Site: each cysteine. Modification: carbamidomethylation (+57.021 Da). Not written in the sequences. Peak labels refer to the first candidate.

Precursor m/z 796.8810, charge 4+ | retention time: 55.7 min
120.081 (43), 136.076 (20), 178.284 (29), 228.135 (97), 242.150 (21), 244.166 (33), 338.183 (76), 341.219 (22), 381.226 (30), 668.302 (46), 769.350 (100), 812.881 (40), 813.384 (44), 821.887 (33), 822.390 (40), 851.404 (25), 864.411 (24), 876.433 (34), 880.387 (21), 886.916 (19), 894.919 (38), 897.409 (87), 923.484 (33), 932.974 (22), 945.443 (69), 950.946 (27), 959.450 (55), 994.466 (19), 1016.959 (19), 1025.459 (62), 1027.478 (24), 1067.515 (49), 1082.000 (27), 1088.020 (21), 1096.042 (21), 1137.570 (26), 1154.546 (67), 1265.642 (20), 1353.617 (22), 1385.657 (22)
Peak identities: F immonium 120.081, Y immonium 136.076, int QV 228.135, int QI 242.150, y2 338.183, y5 668.302, y6 769.350, b14-H2O²⁺ 812.881, b14-H2O²⁺+i 813.384, b14²⁺ 821.887, b14²⁺+i 822.390, b7 864.411, y7-NH3 880.387, y7 897.409, b16²⁺ 959.450, b8 1027.478, y9 1067.515, b19²⁺ 1088.020, b9-H2O 1137.570, y10 1154.546
Candidate peptides:
- ESEYKQVYKGEEATFQISGLQTNTDYR (confidence 90%)
PTMs: none | Molecular formula: C139H210N36O50 | Calculated monoisotopic mass: 3183.4997 Da | Error: -1.5 ppm | Intensity explained: 61% | Bond coverage: 11 of 26 | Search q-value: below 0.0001 | Protein: Fibronectin type III domain-containing protein 3B (FNDC3B, Q53EP0) | Residues: 1096-1122 | Order not shown by the fragments: E1-V7, K9-T14, F15-Q16, N23-D25, Y26-R27

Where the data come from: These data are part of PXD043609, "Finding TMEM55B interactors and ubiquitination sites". Taxonomy: Homo sapiens. The sample: strain: U2OS; material: cells; genotype: overexpression of TMEM55B-GFP; extract: GFP immunoprecipitation, gel bands. Protein digestion was performed with trypsin. Peptides were fragmented with HCD and the spectra were recorded on Orbitrap Fusion Lumos.